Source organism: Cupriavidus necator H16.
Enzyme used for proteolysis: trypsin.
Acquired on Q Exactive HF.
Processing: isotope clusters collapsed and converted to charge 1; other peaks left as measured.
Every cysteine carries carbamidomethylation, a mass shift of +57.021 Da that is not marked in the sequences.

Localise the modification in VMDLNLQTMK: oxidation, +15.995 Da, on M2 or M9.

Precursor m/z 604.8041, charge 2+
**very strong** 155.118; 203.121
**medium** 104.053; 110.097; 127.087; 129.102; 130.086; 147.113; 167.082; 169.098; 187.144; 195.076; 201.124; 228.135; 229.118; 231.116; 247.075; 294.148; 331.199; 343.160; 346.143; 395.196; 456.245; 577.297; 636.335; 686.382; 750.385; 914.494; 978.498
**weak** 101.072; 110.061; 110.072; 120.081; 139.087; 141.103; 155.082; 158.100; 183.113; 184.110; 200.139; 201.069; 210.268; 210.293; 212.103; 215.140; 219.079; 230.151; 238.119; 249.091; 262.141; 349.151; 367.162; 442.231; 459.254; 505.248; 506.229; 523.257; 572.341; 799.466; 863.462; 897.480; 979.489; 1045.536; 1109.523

The site of modification is M9; the peptide is VMDLNLQTM(+15.99)K. The evidence from b2 at 231.116, b3 at 346.143 and y3 at 395.196 fits M9 and not M2.

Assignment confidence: almost certain
Annotation: 203.12 is a2 | 129.10 is y1-H2O | 346.14 is b3 | 914.49 is y8-CH4SO | 104.05 is imm. M | 147.11 is y1 | 231.12 is b2 | 395.20 is y3 | 130.09 is y1-NH3 | 978.50 is y8 | 331.20 is y3-CH4SO | 750.39 is y6 | 343.16 is internal-DLN | 686.38 is y6-CH4SO | 294.15 is y2 | 456.25 is internal-DLNL | 636.34 is y5 | 523.26 is y4 | 101.07 is imm. Q | 1045.54 is y9-CH4SO | 572.34 is y5-CH4SO | 799.47 is y7-CH4SO | 459.25 is y4-CH4SO | 863.46 is y7 | 505.25 is y4-H2O | 230.15 is y2-CH4SO | 506.23 is y4-NH3 | 1109.52 is y9